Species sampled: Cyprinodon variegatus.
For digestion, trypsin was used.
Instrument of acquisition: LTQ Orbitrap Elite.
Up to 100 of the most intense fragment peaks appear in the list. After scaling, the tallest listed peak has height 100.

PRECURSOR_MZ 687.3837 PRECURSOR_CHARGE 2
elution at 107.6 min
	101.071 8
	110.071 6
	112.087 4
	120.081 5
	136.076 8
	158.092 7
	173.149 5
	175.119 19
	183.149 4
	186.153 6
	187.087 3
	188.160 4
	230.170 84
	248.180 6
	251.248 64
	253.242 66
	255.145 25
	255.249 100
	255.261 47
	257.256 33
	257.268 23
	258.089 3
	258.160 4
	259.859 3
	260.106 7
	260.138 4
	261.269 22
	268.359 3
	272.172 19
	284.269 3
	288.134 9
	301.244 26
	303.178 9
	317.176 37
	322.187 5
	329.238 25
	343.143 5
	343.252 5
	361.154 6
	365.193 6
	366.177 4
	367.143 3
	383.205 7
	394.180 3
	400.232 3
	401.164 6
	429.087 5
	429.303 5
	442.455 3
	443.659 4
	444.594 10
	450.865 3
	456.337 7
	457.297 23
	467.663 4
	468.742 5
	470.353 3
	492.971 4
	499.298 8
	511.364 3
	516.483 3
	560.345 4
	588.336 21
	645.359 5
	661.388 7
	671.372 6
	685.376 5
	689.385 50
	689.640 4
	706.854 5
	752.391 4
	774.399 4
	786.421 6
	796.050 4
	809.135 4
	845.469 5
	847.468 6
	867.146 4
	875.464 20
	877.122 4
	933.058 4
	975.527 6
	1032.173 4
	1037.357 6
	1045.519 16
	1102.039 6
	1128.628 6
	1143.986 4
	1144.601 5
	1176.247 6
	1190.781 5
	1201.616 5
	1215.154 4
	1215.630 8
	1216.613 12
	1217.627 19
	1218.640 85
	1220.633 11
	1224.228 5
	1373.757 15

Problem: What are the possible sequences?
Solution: {"[TMT6plex]-VQMTWVQPR": 0.99}

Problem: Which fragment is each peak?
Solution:
| m/z | ion |
|---|---|
| 101.071 | Imm-Q |
| 112.087 | Imm-R-NH3 |
| 158.092 | y1-NH3 |
| 175.119 | y1 |
| 230.170 | whole tag |
| 255.145 | y2-NH3 |
| 272.172 | y2 |
| 301.244 | a1 |
| 329.238 | b1 |
| 343.143 | int(QMT-H2O) |
| 361.154 | int(QMT) |
| 383.205 | y3-NH3 |
| 400.232 | y3 |
| 429.303 | a2 |
| 457.297 | b2 |
| 499.298 | y4 |
| 560.345 | a3 |
| 588.336 | b3 |
| 661.388 | a4 |
| 671.372 | b4-H2O |
| 685.376 | y5 |
| 689.385 | b4 |
| 786.421 | y6 |
| 847.468 | a5 |
| 875.464 | b5 |
| 1045.519 | y8 |
| 1373.757 | precursor |

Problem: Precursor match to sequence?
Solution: Error in ppm: +2.9 (calculated m/z 687.3817).

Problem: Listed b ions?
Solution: b1, b2, b3, b4 and b5.